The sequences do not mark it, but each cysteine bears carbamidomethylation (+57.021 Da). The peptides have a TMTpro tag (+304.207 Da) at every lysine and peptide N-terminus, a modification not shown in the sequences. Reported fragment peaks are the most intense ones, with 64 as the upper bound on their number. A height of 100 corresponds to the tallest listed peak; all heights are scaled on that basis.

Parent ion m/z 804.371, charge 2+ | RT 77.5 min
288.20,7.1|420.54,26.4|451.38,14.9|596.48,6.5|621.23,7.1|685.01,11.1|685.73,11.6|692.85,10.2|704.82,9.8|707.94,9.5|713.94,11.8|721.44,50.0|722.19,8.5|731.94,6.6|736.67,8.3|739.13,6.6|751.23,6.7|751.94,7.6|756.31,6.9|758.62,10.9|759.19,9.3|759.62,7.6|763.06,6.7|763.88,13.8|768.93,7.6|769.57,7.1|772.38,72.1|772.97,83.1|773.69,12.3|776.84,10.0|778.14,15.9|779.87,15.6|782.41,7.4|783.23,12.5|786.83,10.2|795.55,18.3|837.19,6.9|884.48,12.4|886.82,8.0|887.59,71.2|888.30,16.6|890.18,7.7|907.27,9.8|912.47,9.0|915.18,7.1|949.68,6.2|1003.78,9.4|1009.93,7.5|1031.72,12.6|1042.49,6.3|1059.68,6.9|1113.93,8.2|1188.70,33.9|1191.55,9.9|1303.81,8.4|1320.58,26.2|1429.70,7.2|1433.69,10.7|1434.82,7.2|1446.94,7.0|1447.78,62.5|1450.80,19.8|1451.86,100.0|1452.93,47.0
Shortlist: {"DEGDYFCELR": 0.99}
Modifications: only the fixed ones | Formula: C63[13C]7H103N15[15N]2O24S | Intensity explained: 27% | From protein: Thy-1 membrane glycoprotein (Thy1, Q53YX2)
Annotated peaks: 288.20: y2 | 420.54: b1 | 721.44: b4 | 795.55: precursor-H2O++ | 884.48: b5 | 887.59: y6 | 1031.72: b6 | 1042.49: y8-NH3 | 1059.68: y8 | 1188.70: y9 | 1191.55: b7 | 1320.58: b8 | 1433.69: b9 | 1434.82: b9 13C

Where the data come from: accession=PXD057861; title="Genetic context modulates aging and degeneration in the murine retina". Taxon: Mus musculus. Recorded for this sample: material: retina; mixed conditions: nine mouse strains at 4, 12 and 18 months, both sexes, plus pooled carrier channel. Proteins were subjected to digestion with trypsin. Spectra from Orbitrap Eclipse, fragmentation method CID. Fragment m/z values are accurate only to about 0.5.